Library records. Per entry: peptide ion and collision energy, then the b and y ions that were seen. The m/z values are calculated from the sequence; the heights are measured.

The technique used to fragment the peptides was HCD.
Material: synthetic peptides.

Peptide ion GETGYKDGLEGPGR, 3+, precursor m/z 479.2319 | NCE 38
165.100/0.190 y3++, 175.119/0.200 y1, 187.071/0.350 b2, 193.611/0.040 y4++, 232.140/0.160 y2
288.119/0.030 b3, 329.193/0.270 y3, 386.215/1.000 y4, 400.698/0.010 y8++, 464.746/0.180 y9++
515.257/0.550 y5, 546.278/0.030 y10++, 574.788/0.040 y11++, 625.312/0.080 y12++, 628.341/0.060 y6
685.363/0.480 y7, 800.390/0.570 y8, 808.347/0.040 b8, 921.431/0.020 b9, 928.485/0.150 y9
1091.548/0.020 y10

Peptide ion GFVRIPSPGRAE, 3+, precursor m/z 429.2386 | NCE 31
148.060/0.040 y1, 205.097/0.090 b2, 219.098/0.010 y2, 230.637/0.060 b4++, 265.140/0.350 y5++
287.179/0.020 b5++, 335.705/0.100 b6++, 357.182/0.030 y7++, 375.199/0.010 y3, 379.221/0.020 b7++
432.220/0.200 y4, 460.267/0.240 b4, 491.775/0.150 y9++, 529.273/1.000 y5, 541.309/0.970 y10++
573.351/0.220 b5, 616.305/0.130 y6, 713.358/0.120 y7, 757.436/0.090 b7, 826.442/0.030 y8

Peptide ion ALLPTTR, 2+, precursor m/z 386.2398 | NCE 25
175.119/0.020 y1, 185.128/0.370 b2, 237.637/0.210 y4++, 294.179/0.120 y5++, 298.213/0.050 b3
377.214/0.040 y3, 474.267/1.000 y4, 587.351/0.280 y5

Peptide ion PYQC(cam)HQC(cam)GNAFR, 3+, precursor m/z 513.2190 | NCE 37
175.119/0.330 y1, 261.123/0.160 b2, 322.187/0.120 y2, 343.639/0.020 b5++, 389.182/0.090 b3
393.224/0.120 y3, 407.669/0.020 b6++, 495.222/0.340 y8++, 507.267/0.130 y4, 549.213/0.060 b4
564.289/0.540 y5, 575.237/0.250 y9++, 639.267/0.030 y10++, 686.271/0.070 b5, 720.798/0.210 y11++
724.320/1.000 y6, 852.378/0.860 y7, 989.437/0.400 y8, 1149.468/0.410 y9